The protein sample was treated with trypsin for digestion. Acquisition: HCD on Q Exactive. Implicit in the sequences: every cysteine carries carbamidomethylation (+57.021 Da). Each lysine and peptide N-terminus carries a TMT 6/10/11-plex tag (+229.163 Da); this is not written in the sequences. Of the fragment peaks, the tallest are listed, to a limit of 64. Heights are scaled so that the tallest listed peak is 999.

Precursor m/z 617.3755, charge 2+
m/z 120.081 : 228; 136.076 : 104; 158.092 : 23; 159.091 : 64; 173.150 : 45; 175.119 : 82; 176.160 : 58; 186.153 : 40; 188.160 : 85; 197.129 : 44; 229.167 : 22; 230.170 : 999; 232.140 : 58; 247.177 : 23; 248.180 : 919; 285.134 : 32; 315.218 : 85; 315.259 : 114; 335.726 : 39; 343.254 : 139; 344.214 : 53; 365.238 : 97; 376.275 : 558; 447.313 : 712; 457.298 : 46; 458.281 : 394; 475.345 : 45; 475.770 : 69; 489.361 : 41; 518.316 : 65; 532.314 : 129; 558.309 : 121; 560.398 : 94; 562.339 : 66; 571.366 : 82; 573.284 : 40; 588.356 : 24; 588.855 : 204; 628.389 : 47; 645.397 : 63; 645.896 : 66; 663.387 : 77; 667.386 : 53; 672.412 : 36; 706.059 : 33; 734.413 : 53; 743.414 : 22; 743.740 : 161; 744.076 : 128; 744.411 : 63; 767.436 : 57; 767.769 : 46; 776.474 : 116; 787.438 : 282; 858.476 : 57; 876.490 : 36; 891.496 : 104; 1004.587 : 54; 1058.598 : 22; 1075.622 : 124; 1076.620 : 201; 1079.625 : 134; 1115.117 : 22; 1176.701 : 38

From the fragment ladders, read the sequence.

The precursor at m/z 617.3755, charge 2+, has a neutral mass of 1232.736 Da.

Series: y; read from: C-terminus; start: water plus a proton (19.018):
y1 376.275: +357.257 = K(+229.16)
y2 447.313: +71.038 = A
y3 562.339: +115.026 = D
y4 663.387: +101.048 = T
y5 776.474: +113.087 = L/I
y6 891.496: +115.022 = D
Difference between MH+ and the last y ion: 342.25 = L/I with the terminal +229.16

Take a proton (1.007) as the start and read the b series from the N-terminus:
b1 343.254: +342.247 = L/I with the terminal +229.16
b2 458.281: +115.027 = D
b3 571.366: +113.085 = L/I
b4 672.412: +101.046 = T
b5 787.438: +115.026 = D
b6 858.476: +71.038 = A
The last b ion falls 357.26 short of MH+ minus water, which corresponds to K(+229.16)

Peptide match LDLTDAK; calc. mass 1232.738 Da. These steps cannot tell L from I.

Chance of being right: 99%
Annotated peaks: y1 = 376.28; y2 = 447.31; y3 = 562.34; y4 = 663.39; y5 = 776.47; y6 = 891.50; b1 = 343.25; b2 = 458.28; b3 = 571.37; b4 = 672.41; b5 = 787.44; b6 = 858.48; a1 = 315.26; intact tag = 230.17